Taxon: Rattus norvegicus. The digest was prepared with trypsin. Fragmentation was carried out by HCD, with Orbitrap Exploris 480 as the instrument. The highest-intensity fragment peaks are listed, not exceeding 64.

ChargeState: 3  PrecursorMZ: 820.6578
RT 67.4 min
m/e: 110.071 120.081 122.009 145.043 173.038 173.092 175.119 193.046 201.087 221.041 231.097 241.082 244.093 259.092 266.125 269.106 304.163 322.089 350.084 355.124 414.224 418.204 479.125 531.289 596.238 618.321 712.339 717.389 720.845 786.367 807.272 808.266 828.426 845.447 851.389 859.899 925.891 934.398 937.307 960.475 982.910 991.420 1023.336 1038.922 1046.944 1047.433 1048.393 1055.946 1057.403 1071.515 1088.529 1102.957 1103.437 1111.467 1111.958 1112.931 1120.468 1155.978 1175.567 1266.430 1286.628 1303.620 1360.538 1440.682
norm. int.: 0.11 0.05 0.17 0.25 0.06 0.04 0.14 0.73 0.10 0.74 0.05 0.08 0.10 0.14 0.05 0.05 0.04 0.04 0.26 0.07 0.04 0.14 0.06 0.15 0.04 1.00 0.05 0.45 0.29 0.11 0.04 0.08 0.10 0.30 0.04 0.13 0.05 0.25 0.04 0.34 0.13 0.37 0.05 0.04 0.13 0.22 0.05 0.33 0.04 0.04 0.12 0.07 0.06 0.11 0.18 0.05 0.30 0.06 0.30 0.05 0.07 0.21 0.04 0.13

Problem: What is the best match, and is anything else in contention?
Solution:
  C[Methylthio]AEENC[Methylthio]FMHQSQDQVSLNER - very high

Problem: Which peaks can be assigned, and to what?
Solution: 175.119: y1, 304.163: y2, 418.204: y3, 531.289: y4, 618.321: y5, 717.389: y6, 845.447: y7, 960.475: y8, 1088.529: y9, 1175.567: y10, 1303.620: y11, 1440.682: y12, 720.845: y12 2+, 786.367: y13 2+, 859.899: y14 2+, 934.398: y15 2+, 991.420: y16 2+, 1055.946: y17 2+, 1120.468: y18 2+, 1155.978: y19 2+, 221.041: b2, 350.084: b3, 479.125: b4, 808.266: b13 2+, 828.426: y7-NH3, 414.224: y7-H2O 2+, 1071.515: y9-NH3, 712.339: y12-NH3 2+, 851.389: y14-NH3 2+, 925.891: y15-NH3 2+, 982.910: y16-NH3 2+, 1046.944: y17-H2O 2+, 1047.433: y17-NH3 2+, 1111.467: y18-H2O 2+, 1111.958: y18-NH3 2+, 122.009: a1, 193.046: a2, 322.089: a3, 173.092: internal AE-CO, 201.087: internal AE, 231.097: internal EE-CO, 241.082: internal EE-H2O, 244.093: internal EN, 259.092: internal EE, 266.125: internal HQ, 269.106: internal MH, 110.071: imm H, 120.081: imm F

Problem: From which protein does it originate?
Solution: Complement C3 (C3, P01026), residues 1513 to 1532.